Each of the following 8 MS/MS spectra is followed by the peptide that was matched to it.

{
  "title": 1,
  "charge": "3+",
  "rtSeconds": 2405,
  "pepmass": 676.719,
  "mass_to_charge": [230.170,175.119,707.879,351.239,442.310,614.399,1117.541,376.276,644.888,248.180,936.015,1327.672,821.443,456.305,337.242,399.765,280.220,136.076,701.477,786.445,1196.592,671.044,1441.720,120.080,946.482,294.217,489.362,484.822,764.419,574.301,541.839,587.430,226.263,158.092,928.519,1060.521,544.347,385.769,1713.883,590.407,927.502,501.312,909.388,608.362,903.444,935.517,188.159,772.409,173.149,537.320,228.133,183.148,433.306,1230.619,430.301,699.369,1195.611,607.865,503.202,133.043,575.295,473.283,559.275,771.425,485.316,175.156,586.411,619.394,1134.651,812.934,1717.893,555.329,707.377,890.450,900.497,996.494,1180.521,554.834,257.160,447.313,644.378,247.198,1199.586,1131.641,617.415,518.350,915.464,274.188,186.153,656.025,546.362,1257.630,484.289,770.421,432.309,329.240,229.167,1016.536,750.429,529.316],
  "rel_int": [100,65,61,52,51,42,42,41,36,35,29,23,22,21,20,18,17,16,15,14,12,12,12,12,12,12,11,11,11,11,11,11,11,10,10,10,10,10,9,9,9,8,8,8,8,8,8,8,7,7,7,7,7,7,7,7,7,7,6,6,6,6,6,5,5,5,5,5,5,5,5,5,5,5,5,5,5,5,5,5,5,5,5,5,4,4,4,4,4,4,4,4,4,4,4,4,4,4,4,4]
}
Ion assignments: imm C(cam) 133.043, y1-NH3 158.092, y1 175.119, internal IN 228.133, cleaved tag 230.170, y2-NH3 257.160, y2 274.188, b1(2+) 294.217, b2(2+) 351.239, b3(2+) 399.765, b4(2+) 456.305, y4-NH3 484.289, b5(2+) 484.822, y4 501.312, b6(2+) 541.839, y10(2+) 559.275, b1 587.430, y5 614.399, p-NH3(3+) 671.044, b9-NH3(2+) 699.369, b2 701.477, b9(2+) 707.879, b10(2+) 764.419, y7 786.445, b11-NH3(2+) 812.934, b11(2+) 821.443, y8 946.482, y9 1060.521, y10 1117.541, y11 1230.619, y12 1327.672, y13 1441.720
Best candidate: (+229.16)-K(+229.16)NPLGNC(+57.02)GDINLVR
Confidence in the match: confident
Runners-up: -
Matched intensity: 51% | Bonds covered: 12 of 13

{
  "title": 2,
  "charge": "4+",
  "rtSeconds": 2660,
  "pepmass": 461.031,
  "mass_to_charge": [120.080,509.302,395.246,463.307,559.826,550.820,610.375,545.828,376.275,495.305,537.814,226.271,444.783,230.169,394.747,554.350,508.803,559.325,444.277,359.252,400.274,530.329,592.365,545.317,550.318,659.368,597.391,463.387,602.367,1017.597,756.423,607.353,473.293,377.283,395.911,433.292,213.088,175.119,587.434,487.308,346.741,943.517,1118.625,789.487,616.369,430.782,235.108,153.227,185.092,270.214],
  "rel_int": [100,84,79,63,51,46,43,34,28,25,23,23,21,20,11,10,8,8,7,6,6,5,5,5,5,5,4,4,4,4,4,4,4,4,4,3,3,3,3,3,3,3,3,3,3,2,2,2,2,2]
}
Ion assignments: imm F 120.080, cleaved tag 230.169, internal FS 235.108, y1-NH3 359.252, y1 376.275, b3(2+) 395.246, b4(2+) 444.783, y2 463.307, b5(2+) 509.302, b6-H2O(2+) 550.820, b6(2+) 559.826, y3-H2O 592.365, y3 610.375, b7(2+) 616.369, b3 789.487, b5 1017.597
Best candidate: (+229.16)-K(+229.16)SDVETIFSK(+229.16)
Confidence in the match: confident
Runners-up: -
Matched intensity: 70% | Bonds covered: 7 of 9

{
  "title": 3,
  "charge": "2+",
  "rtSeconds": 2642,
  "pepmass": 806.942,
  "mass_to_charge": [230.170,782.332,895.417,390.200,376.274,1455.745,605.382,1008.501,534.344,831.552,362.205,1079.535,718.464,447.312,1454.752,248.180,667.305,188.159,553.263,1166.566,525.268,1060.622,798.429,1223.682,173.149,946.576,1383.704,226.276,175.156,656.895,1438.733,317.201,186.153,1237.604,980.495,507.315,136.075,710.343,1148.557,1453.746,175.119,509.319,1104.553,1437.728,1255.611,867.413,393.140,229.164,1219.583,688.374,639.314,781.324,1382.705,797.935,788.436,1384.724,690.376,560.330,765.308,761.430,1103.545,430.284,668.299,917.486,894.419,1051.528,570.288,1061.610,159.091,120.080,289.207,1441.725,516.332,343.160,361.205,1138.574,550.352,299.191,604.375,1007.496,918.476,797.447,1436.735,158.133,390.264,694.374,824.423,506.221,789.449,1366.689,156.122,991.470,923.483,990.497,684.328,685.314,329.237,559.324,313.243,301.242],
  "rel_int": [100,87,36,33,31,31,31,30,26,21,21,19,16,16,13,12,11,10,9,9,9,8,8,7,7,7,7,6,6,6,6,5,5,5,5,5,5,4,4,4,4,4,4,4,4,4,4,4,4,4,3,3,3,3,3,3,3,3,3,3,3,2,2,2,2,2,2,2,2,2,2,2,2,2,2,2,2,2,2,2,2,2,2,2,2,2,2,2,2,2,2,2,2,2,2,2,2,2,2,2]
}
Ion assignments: imm Y 136.075, cleaved tag 230.170, internal NDL 343.160, a1 362.205, y1 376.274, b1 390.200, internal YND 393.140, y2-NH3 430.284, y2 447.312, internal YNDL 506.221, y3-H2O 516.332, a2 525.268, y3 534.344, b2 553.263, y4 605.382, a3 639.314, b3 667.305, y5 718.464, b4-NH3 765.308, b4 782.332, p-H2O(2+) 797.935, p-NH3(2+) 798.429, y6 831.552, b5 895.417, y7 946.576, b6-H2O 990.497, b6-NH3 991.470, b6 1008.501, y8 1060.622, b7 1079.535, a8 1138.574, b8-H2O 1148.557, b8 1166.566, y9 1223.682, b9 1237.604
Best candidate: (+229.16)-C(+57.02)YNDLLASAK(+229.16)
Confidence in the match: confident
Runners-up: -
Matched intensity: 69% | Bonds covered: 9 of 9

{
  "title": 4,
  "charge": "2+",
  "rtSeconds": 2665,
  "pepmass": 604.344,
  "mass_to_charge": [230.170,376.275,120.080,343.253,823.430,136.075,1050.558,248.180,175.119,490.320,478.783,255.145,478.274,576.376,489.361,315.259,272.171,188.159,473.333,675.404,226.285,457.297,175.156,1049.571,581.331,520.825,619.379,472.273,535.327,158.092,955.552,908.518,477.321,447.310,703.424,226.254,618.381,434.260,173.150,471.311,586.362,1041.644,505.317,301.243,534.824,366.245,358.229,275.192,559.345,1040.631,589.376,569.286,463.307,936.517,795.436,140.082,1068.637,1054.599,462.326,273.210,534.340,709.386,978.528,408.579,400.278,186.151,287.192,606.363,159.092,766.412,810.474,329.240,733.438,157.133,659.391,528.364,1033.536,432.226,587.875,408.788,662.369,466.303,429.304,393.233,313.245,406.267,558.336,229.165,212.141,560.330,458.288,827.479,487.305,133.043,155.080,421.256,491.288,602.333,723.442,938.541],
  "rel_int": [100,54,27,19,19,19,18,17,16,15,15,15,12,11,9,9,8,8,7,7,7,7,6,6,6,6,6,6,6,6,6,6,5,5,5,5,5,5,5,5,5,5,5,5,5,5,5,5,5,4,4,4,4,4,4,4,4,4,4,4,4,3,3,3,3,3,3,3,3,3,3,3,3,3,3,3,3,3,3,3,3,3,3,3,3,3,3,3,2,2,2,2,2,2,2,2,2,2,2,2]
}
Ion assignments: imm F 120.080, y1-NH3 158.092, y1 175.119, cleaved tag 230.170, y2-NH3 255.145, y2 272.171, b1 287.192, a2 406.267, b2 434.260, b3 581.331, b4 709.386, b5 766.412, a6 795.436, b6 823.430, a7 908.518, b7 936.517
Best candidate: (+229.16)-GFFQGGIPR
Confidence in the match: confident
Runners-up: -
Matched intensity: 32% | Bonds covered: 8 of 8

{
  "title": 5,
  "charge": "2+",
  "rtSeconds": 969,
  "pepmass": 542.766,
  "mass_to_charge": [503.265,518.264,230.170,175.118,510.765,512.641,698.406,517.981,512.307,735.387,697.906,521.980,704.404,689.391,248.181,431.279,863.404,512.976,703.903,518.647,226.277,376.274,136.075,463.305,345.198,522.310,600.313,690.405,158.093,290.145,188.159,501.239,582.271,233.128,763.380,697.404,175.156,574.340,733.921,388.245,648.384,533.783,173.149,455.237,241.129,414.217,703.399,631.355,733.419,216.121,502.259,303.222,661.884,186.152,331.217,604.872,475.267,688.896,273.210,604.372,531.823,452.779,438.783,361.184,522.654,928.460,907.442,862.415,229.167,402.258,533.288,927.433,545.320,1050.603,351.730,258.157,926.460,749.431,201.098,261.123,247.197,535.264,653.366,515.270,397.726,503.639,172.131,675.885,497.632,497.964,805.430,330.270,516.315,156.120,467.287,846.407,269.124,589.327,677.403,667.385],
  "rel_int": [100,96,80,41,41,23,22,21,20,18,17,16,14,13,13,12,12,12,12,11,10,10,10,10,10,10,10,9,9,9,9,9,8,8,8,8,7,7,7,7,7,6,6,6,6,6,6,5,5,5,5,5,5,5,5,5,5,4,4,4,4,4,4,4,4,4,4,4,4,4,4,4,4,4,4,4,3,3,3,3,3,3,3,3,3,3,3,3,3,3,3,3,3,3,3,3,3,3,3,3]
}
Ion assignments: imm Y 136.075, y1-NH3 158.093, y1 175.118, cleaved tag 230.170, y2-CH4SO 258.157, a1 303.222, b1 331.217, a3 475.267, b3 503.265, p-CH4SO(2+) 510.765, y4 582.271, b4 600.313, a5 735.387, b5 763.380
Best candidate: (+229.16)-TGDPYM(+15.99)R
Confidence in the match: confident
Runners-up: -
Matched intensity: 34% | Bonds covered: 5 of 6

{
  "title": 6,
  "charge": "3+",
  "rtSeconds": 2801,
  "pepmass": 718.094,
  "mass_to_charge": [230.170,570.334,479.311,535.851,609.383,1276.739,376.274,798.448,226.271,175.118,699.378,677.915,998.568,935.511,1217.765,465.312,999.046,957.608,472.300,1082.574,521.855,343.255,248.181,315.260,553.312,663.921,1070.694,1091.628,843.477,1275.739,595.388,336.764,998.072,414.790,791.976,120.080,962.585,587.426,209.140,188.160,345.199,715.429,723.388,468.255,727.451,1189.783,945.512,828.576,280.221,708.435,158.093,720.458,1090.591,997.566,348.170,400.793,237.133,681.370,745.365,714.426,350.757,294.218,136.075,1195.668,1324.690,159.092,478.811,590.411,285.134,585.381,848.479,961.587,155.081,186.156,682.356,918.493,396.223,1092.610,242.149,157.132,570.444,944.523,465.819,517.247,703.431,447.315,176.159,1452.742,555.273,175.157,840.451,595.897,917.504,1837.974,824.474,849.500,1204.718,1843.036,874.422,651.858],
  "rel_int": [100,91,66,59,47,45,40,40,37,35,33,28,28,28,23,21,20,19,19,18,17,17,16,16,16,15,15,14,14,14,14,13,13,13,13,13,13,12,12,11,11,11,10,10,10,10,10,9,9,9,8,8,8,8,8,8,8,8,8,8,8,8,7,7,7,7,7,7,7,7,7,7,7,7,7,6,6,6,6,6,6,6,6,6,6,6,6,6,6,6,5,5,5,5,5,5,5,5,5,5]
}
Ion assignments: imm F 120.080, internal PG 155.081, y1-NH3 158.093, y1 175.118, internal HV-CO 209.140, cleaved tag 230.170, internal HV 237.133, internal IQ 242.149, internal FH 285.134, b1(2+) 294.218, b2(2+) 350.757, internal PGLQ 396.223, b3(2+) 414.790, y8(2+) 468.255, b4(2+) 479.311, b5(2+) 535.851, y5-NH3 553.312, y5 570.334, b1 587.426, b6(2+) 609.383, b7(2+) 677.915, y6-H2O 681.370, y6-NH3 682.356, y6 699.378, b8(2+) 727.451, b9(2+) 791.976, y7 798.448, b3 828.576, y8-H2O 917.504, y8 935.511, b4 957.608, b5 1070.694, y9 1082.574, y10 1195.668, b6 1217.765, y11 1324.690, y12 1452.742
Best candidate: (+229.16)-K(+229.16)IQELFHVEPGLQR
Confidence in the match: confident
Runners-up: -
Matched intensity: 54% | Bonds covered: 10 of 13

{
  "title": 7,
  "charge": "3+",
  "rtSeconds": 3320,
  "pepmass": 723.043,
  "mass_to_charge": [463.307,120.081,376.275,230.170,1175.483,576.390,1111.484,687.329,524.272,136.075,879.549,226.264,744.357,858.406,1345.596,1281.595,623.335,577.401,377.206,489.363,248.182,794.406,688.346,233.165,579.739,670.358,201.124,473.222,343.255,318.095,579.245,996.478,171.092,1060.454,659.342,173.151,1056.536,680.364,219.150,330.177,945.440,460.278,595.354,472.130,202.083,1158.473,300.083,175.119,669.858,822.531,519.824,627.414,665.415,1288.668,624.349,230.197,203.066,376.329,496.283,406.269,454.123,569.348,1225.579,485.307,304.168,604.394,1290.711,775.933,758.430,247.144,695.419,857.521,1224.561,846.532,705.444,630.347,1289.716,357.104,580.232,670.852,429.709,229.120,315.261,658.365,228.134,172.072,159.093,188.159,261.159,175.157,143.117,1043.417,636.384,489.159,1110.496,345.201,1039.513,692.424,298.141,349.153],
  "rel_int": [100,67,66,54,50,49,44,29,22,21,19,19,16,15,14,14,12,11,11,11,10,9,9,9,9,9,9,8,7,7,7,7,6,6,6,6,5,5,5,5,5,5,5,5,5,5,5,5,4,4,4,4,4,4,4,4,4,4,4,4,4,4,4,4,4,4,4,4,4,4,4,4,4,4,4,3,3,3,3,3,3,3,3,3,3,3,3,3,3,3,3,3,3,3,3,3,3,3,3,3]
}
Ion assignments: imm F 120.081, imm Y 136.075, internal GN 172.072, internal LS 201.124, internal NS 202.083, internal SD 203.066, internal VF-CO 219.150, internal DI 229.120, cleaved tag 230.170, internal FL-CO 233.165, internal VF 247.144, internal FL 261.159, internal SDD-H2O 300.083, internal GVF 304.168, internal SDD 318.095, y1 376.275, b1 377.206, b2-CH4SO 460.278, y2 463.307, a2 496.283, b2 524.272, y3 576.390, b3-CH4SO 623.335, a3 659.342, b4-CH4SO 680.364, b3 687.329, y4-H2O 705.444, b4 744.357, b5-CH4SO 794.406, y5 822.531, b5 858.406, y6 879.549, b6 945.440, b7-NH3 1043.417, b7 1060.454, b8-CH4SO 1111.484, b8-NH3 1158.473, b8 1175.483, b10-CH4SO 1281.595, b10 1345.596
Best candidate: (+229.16)-M(+15.99)FYGNSDDIGVFLSK(+229.16)
Confidence in the match: confident
Runners-up: -
Matched intensity: 71% | Bonds covered: 13 of 14

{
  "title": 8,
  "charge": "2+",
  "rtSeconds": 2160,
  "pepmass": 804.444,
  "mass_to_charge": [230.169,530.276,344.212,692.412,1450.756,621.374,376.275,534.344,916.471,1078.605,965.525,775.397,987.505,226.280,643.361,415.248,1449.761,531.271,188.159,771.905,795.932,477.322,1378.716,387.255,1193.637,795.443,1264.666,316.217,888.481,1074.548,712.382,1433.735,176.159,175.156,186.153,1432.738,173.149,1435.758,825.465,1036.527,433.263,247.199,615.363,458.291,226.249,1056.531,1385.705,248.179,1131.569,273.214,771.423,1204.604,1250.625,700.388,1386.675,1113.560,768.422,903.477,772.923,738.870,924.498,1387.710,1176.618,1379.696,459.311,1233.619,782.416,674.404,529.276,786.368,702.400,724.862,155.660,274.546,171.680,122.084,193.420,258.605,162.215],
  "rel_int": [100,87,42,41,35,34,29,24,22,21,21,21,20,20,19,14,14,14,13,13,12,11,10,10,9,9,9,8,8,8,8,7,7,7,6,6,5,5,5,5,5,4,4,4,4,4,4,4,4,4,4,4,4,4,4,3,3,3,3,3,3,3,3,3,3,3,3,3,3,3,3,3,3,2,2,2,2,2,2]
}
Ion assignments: cleaved tag 230.169, a1 316.217, b1 344.212, y1 376.275, a2 387.255, b2 415.248, y2-H2O 459.311, y2 477.322, b3 530.276, y3 534.344, a4 615.363, y4 621.374, b4 643.361, y5-H2O 674.404, y5 692.412, b5-NH3 786.368, p-H2O(2+) 795.443, p-NH3(2+) 795.932, a6 888.481, b6 916.471, y7 965.525, b7 987.505, b8-H2O 1056.531, b8 1074.548, y8 1078.605, b9-H2O 1113.560, b9 1131.569, y9-NH3 1176.618, y9 1193.637, y10 1264.666
Best candidate: (+229.16)-NADLC(+57.02)IASGTK(+229.16)
Confidence in the match: confident
Runners-up: -
Matched intensity: 66% | Bonds covered: 9 of 10

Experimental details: Sample species: Homo sapiens. Recorded for this sample: strain: SaOS-2; material: osteosarcoma cells; tmt mix: MST4 overexpression and empty vector control, three replicates each. Proteolysis: trypsin. Note that the data were acquired on Orbitrap Fusion with HCD fragmentation.